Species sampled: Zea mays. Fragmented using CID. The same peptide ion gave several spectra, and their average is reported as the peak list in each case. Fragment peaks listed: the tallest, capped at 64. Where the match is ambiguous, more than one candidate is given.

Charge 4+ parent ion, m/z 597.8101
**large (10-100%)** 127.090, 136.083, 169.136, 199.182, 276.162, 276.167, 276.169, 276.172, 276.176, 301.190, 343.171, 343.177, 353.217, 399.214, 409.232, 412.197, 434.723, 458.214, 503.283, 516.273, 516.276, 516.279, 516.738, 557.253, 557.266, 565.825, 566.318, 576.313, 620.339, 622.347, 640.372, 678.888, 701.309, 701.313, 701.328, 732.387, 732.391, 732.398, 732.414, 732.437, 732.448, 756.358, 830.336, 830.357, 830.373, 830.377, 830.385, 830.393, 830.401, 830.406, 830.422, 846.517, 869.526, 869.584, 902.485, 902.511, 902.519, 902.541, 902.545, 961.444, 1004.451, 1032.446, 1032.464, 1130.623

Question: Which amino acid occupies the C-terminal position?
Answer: That is arginine (R).

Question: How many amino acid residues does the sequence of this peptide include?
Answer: Length: 23 residues.

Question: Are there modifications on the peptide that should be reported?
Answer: No, nothing to report.

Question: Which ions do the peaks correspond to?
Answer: y_2 (276.167), y_5 (576.313), y_7 (732.398), y_9 (902.511), y_10^2+ (516.276), y_11 (1130.623), y_11^2+ (565.825), y_12^2+ (622.347), y_13^2+ (678.888), b_3 (343.171), b_4 (458.214), b_5 (557.266), b_7 (701.328), b_8 (830.357), b_10 (1032.446), b_10^2+ (516.738), a_10 (1004.451), y_11^2+ iso1 (566.318)

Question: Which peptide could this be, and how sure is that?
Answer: GREDVSGEMALLVEGLGVGKDTR
Certainty: confident, 99%